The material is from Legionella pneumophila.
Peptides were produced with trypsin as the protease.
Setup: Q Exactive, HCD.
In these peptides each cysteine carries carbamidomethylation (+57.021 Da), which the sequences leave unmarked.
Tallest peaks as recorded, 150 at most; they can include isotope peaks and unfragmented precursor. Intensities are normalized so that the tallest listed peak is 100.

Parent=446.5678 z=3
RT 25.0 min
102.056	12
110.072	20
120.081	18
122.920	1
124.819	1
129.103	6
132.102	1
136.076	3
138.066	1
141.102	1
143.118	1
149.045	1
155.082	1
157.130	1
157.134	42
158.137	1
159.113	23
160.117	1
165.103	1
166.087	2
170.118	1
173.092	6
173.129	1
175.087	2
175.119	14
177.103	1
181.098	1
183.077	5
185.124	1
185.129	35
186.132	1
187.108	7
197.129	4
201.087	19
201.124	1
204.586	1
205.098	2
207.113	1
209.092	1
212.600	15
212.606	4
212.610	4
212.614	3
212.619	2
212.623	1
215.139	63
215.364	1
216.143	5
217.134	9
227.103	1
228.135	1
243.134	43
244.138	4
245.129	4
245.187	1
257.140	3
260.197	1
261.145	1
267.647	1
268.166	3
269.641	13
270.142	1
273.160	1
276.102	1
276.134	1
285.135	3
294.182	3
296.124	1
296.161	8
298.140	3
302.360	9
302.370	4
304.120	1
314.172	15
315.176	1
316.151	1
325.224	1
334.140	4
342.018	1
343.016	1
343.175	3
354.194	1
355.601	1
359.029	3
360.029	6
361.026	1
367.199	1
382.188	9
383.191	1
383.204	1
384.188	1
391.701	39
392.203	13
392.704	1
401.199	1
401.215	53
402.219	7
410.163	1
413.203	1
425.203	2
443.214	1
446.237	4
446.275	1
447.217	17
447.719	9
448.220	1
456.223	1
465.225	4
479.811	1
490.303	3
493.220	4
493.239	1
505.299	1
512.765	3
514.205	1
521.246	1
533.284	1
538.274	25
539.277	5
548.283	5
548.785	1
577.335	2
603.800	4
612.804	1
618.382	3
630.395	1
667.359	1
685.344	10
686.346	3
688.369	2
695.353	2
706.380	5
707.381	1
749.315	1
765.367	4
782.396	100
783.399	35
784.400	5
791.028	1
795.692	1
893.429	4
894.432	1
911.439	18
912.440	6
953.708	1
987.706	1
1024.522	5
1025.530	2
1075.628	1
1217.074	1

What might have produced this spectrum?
{"IEALEPFHPER": "almost certain"}

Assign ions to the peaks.
102.056 immonium E
110.072 immonium H
120.081 immonium F
157.134 internal AL-CO
158.137 internal AL-CO iso1
173.092 internal EA-CO
175.119 y1
183.077 internal EA-H2O
185.129 internal AL
186.132 internal AL iso1
201.087 internal EA
209.092 internal EP-H2O
215.139 a2
216.143 a2 iso1
217.134 internal PF-CO
227.103 internal EP
243.134 b2
244.138 b2 iso1
245.129 internal PF
257.140 internal FH-CO
269.641 y4++
270.142 y4++ iso1
285.135 internal FH
296.161 b3-H2O
314.172 b3
315.176 b3 iso1
343.175 y5++
382.188 internal PFH
383.191 internal PFH iso1
383.204 y3-H2O
384.188 y3-NH3
391.701 y6++
392.203 y6++ iso1
392.704 y6++ iso2
401.215 y3
402.219 y3 iso1
443.214 internal EALE
456.223 y7++
512.765 y8++
521.246 y4-NH3
538.274 y4
539.277 y4 iso1
548.283 y9++
548.785 y9++ iso1
603.800 y10-H2O++
612.804 y10++
685.344 y5
686.346 y5 iso1
765.367 y6-NH3
782.396 y6
783.399 y6 iso1
784.400 y6 iso2
893.429 y7-H2O
894.432 y7-H2O iso1
911.439 y7
912.440 y7 iso1
1024.522 y8
1025.530 y8 iso1

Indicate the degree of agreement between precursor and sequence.
The calculated m/z equals 446.5665; accordingly, the error equals +3.0 ppm.